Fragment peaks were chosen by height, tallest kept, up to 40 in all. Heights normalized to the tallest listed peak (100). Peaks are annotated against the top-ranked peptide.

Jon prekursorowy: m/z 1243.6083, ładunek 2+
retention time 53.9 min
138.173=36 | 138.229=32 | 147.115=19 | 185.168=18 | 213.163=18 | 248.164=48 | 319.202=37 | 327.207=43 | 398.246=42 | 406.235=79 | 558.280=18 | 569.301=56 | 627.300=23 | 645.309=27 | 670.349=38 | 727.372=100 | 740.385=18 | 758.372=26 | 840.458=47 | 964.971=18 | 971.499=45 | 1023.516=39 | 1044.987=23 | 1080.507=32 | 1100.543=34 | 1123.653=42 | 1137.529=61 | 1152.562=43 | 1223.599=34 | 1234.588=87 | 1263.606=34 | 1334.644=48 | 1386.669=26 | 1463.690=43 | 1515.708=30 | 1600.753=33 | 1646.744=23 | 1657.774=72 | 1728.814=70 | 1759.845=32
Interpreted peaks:
y1 +K: 147.12
y2 +T: 248.16
y3 +A: 319.20
y4 +S: 406.24
y5 +Y: 569.30
y6 +T: 670.35
y7 +G: 727.37
y8 +L: 840.46
y9 +M: 971.50
y10 +E: 1100.54
y11 +Y: 1263.61
y12 +A: 1334.64
y13 +E: 1463.69
y14 +H: 1600.75
y15 +G: 1657.77
y16 +A: 1728.81
y18++ +SI: 964.97
y19++ +C[+57.0215]: 1044.99
y20++ +A: 1080.51
y21++ +N: 1137.53
b2 +VI: 213.16
b3 +N: 327.21
b4 +A: 398.25
b5 +C[+57.0215]: 558.28
b6 +S: 645.31
b10: 1023.52
b11 +E: 1152.56
b12 +A: 1223.60
b13 +Y: 1386.67
b14 +E: 1515.71
b15 +M: 1646.74
b16 +L: 1759.85
b6-H2O: 627.30
b7-H2O: 740.39
a2: 185.17
p-H2O++: 1234.59
ID: VINAC[+57.0215]SIAGHEAYEMLGTYSATK - confident
Modified residues: carbamidomethylation on C5 | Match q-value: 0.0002 | Order taken from the database: V1-I2

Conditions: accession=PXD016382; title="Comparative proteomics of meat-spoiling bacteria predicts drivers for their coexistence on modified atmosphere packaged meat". The sample: material: bacterial cells; medium: meat simulation medium; time: exponential growth phase. Protease: trypsin. Acquisition: HCD on Q Exactive HF-X.